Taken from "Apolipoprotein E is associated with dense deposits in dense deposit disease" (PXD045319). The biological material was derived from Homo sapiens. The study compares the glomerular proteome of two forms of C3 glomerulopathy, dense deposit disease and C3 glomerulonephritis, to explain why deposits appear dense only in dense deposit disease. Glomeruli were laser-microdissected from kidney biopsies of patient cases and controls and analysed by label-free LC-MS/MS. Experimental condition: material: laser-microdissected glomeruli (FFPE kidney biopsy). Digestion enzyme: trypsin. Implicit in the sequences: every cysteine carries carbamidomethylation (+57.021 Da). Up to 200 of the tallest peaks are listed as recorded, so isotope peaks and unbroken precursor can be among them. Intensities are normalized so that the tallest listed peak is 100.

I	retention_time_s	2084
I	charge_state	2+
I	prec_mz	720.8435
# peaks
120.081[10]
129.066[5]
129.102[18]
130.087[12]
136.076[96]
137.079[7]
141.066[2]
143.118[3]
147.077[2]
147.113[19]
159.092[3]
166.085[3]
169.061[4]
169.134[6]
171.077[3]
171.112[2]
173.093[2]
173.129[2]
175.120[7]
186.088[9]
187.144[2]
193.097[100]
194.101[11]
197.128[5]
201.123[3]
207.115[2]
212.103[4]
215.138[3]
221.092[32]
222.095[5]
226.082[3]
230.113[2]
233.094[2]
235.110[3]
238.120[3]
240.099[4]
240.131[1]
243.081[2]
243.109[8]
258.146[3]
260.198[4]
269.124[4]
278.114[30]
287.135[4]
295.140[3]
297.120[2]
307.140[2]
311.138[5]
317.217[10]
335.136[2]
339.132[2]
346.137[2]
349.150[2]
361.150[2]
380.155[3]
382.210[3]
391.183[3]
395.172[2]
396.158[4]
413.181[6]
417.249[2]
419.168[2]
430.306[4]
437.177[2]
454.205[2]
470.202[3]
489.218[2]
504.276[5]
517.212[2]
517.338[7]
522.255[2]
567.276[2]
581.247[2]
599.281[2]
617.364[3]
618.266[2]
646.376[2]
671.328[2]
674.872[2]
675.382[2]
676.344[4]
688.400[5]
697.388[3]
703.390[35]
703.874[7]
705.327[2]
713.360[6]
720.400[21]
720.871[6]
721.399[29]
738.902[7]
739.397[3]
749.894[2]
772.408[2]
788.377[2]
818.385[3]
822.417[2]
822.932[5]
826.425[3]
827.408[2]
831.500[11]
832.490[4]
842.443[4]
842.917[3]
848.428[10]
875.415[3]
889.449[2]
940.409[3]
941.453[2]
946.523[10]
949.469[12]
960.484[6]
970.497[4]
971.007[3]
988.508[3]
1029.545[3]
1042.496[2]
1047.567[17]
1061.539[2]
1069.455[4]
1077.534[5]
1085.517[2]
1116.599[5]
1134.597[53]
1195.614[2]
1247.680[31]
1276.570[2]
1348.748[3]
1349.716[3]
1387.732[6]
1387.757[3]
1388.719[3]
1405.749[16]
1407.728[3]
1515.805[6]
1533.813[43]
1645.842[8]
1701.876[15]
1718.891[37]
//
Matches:
1. FSEQTCALSLER (confidence 0.90)
Formula: C60H97N17O22S | Precursor mass error: +0.7 ppm | Backbone bonds with an ion: 9 of 11 | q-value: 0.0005 | Precursor neutral mass: 1439.672 Da
Interpreted peaks: 175.120 y(1), 417.249 y(3), 504.276 y(4), 617.364 y(5), 688.400 y(6), 848.428 y(7), 949.469 y(8), 1077.534 y(9), 235.110 b(2), 287.135 y(2)-NH3, 1276.570 y(11)-NH3, 346.137 b(3)-H2O, 207.115 a(2), 120.081 immonium F
Looks chimeric with: GYGYGQGAGTLSTDKGESLGIK/3 at m/z 720.36, with 147.113 y(1), 221.092 b(2), 260.198 y(2), 278.114 b(3), 317.217 y(3), 517.338 y(5), 646.376 y(6), 946.523 y(9), 1047.567 y(10), 1134.597 y(11), 1247.680 y(12), 1405.749 y(14), 1533.813 y(16), 1718.891 y(18)